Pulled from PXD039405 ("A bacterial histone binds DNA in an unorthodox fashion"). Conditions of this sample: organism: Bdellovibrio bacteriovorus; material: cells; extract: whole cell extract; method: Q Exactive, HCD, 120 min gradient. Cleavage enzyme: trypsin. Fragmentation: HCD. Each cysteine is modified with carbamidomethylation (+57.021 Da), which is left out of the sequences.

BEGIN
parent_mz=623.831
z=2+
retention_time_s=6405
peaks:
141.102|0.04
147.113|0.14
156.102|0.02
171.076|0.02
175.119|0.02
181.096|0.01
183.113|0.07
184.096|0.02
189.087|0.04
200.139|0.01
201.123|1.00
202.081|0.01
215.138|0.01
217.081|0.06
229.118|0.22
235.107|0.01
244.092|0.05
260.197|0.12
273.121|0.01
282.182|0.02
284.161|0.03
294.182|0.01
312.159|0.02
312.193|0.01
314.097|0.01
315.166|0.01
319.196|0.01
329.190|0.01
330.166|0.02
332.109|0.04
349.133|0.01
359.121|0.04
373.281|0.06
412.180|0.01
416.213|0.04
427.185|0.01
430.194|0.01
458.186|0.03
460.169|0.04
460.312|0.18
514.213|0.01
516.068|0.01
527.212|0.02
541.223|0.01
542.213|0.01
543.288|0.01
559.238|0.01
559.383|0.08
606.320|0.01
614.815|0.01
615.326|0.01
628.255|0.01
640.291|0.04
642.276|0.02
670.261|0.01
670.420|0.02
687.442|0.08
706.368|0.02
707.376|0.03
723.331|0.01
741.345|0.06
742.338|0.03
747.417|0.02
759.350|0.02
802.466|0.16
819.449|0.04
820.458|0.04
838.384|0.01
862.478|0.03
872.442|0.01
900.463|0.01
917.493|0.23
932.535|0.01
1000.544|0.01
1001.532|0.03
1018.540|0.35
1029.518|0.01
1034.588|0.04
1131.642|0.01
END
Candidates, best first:
#1 DLTDDQVSLIK: confident
Mods: none
Elemental formula: C53H91N13O21
Calculated mass: 1245.6452 Da
Bond coverage: 9 of 10
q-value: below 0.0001
Taxon: Bdellovibrio bacteriovorus
Measured neutral mass: 1245.647 Da
Order taken from the database: D1-L2
Peaks accounted for: 147.113 y1; 260.197 y2; 373.281 y3; 460.312 y4; 559.383 y5; 687.442 y6; 802.466 y7; 917.493 y8; 1018.540 y9; 229.118 b2; 330.166 b3; 900.463 y8-NH3; 312.159 b3-H2O; 427.185 b4-H2O; 542.213 b5-H2O; 670.261 b6-H2O; 201.123 a2; 189.087 internal-TD-CO; 215.138 internal-LT; 217.081 internal-TD; 244.092 internal-DQ; 314.097 internal-TDD-H2O; 315.166 internal-QVS; 332.109 internal-TDD; 359.121 internal-DDQ; 430.194 internal-DQVS; 458.186 internal-DDQV; 460.169 internal-TDDQ